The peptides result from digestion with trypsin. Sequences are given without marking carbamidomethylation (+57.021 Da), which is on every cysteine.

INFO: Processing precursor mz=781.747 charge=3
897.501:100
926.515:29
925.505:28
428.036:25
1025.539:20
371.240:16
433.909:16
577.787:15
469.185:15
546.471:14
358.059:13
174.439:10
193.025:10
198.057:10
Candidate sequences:
1. LRADEVQLHQQQAAGQAQPVR (60%)
What each peak is: 371.24 is y3; 897.50 is y9; 925.51 is b8; 926.52 is b8 iso1; 1025.54 is y10